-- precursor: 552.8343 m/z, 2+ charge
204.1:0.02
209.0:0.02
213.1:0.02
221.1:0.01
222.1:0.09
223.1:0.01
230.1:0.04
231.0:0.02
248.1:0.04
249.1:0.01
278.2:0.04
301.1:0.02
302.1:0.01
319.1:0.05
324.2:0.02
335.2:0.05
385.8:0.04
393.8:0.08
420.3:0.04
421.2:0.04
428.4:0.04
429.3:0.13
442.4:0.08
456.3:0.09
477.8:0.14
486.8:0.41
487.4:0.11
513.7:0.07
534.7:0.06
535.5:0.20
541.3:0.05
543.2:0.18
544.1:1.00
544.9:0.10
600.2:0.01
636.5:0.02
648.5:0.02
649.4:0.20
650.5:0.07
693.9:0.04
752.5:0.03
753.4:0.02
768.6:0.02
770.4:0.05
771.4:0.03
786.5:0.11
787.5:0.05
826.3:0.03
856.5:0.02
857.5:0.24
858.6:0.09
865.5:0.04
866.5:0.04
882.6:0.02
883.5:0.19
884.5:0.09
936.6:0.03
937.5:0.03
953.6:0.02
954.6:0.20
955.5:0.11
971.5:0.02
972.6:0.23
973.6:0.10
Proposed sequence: K(+4.03)DAHSNLLAK(+4.03), probability 99%
Formula: C47H73[2H]8N15O15; Calculated mass: 1103.6539 Da; Precursor mass error: +0.2 ppm; Intensity explained: 76%; Backbone bonds with an ion: 8 of 9; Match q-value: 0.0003; Order not shown by the fragments: N6-L7
Peak identities: y2-H2O at 204.1 | y2 at 222.1 | b2-H2O at 230.1 | b2 at 248.1 | b3-H2O at 301.1 | b3 at 319.1 | y3 at 335.2 | y7++ at 393.8 | a4 at 428.4 | y8++ at 429.3 | b4 at 456.3 | b9++ or y9-H2O++ at 477.8 | y9++ at 486.8 | b5 at 543.2 | parent-H2O++ at 544.1 | y6 at 649.4 | y6 M+1 at 650.5 | b7-H2O at 752.5 | b7 at 770.4 | b7 M+1 at 771.4 | y7 at 786.5 | y7 M+1 at 787.5 | y8 at 857.5 | y8 M+1 at 858.6 | b8-H2O at 865.5 | b8-NH3 at 866.5 | b8 at 883.5 | b8 M+1 at 884.5 | b9-H2O at 936.6 | b9 at 954.6 | y9 at 972.6 | y9 M+1 at 973.6

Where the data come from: The biological material was derived from Homo sapiens. Sample conditions: strain: Flp-In T-REx 293; material: cells; time: 3 h induction. The digesting enzyme was trypsin. Recorded on LTQ Orbitrap Elite. MS2 resolution: low (0.5 m/z tolerance).